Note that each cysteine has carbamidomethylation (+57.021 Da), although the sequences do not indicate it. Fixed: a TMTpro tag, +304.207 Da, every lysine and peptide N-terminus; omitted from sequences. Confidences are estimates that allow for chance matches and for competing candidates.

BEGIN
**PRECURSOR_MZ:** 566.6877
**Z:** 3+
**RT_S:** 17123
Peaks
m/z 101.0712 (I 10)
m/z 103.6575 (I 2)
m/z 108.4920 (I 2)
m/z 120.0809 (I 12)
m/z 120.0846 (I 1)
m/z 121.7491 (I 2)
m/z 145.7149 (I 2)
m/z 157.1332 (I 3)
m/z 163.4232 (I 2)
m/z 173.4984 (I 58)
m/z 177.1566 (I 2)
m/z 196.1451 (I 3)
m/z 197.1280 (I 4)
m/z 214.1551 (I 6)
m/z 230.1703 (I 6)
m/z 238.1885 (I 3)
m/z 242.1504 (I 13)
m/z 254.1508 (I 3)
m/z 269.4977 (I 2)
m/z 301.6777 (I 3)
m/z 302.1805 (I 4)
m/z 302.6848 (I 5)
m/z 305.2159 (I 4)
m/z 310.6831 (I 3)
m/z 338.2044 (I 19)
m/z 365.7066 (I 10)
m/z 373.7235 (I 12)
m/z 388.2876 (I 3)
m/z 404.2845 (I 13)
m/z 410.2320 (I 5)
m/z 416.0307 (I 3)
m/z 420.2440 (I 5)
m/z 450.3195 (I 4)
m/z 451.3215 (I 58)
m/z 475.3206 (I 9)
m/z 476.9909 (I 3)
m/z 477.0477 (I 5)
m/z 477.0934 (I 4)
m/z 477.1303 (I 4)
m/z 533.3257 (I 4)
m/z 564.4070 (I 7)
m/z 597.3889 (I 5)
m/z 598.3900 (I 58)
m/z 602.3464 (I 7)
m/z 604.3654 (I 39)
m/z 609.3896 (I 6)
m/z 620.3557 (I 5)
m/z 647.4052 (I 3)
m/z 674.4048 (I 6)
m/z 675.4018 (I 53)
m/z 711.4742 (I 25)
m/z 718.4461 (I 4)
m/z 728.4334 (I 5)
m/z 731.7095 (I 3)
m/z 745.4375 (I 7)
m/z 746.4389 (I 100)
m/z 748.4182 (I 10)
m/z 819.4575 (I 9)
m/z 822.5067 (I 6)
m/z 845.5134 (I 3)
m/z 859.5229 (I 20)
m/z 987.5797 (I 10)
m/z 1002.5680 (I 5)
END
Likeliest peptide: VAEAALQIFK
ID confidence: 0.99
PTMs: only the fixed ones
Chemical formula: C67[13C]14H134N14[15N]4O20
Explained intensity: 63%
Cleavages seen: 9 of 9
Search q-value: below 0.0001
Protein match: Sister chromatid cohesion protein PDS5 homolog B (Pds5b, Q4VA53)
Position in protein: 684-693
Precursor neutral mass: 1697.041 Da
Order taken from the database: none
Labelled peaks:
- imm(Q), 101.0712
- imm(F), 120.0809
- int. LQ-CO, 214.1551
- int. LQ, 242.1504
- tag ion, 305.2159
- b1, 404.2845
- y1, 451.3215
- b2, 475.3206
- y2, 598.3900
- b3, 604.3654
- a4, 647.4052
- b4, 675.4018
- y3, 711.4742
- a5, 718.4461
- b5-H2O, 728.4334
- b5, 746.4389
- y4-NH3, 822.5067
- b6, 859.5229
- b7, 987.5797

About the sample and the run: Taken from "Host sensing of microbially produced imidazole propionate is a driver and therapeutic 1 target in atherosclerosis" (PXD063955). The biological source of the sample is Mus musculus. Digestion: trypsin. Acquisition: HCD on Orbitrap Fusion.